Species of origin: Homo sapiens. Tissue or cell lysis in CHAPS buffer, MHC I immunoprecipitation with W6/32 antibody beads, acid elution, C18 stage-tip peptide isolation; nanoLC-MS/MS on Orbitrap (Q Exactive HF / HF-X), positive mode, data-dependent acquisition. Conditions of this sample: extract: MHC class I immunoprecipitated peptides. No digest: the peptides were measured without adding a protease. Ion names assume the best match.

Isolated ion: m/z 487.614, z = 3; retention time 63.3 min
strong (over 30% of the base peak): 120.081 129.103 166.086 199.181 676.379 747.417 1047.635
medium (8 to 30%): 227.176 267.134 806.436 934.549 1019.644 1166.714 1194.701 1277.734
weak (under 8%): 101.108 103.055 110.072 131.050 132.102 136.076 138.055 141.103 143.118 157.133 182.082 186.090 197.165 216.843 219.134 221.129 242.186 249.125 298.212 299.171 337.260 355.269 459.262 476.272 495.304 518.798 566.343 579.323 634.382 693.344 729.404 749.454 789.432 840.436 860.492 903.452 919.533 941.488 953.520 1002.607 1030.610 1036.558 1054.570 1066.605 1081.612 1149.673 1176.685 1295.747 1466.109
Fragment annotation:
166.09 → y1
267.13 → y2
242.19 → b2
355.27 → b3
934.55 → b8
1047.64 → b9
1194.70 → b10
1295.75 → b11
249.13 → y2-H2O
337.26 → b3-H2O
860.49 → b7-NH3
459.26 → b8-NH3^2+
1030.61 → b9-NH3
1176.69 → b10-H2O
1277.73 → b11-H2O
101.11 → a1
1019.64 → a9
199.18 → int LL-CO
227.18 → int LL
299.17 → int QGI
110.07 → H immonium
120.08 → F immonium
Matches:
1. KLLKEHQGIFTF | 99%
Calculated monoisotopic mass: 1459.8187 Da
Bonds covered: 6 of 11
Protein match: Zinc finger CCCH domain-containing protein 7B (ZC3H7B, Q9UGR2)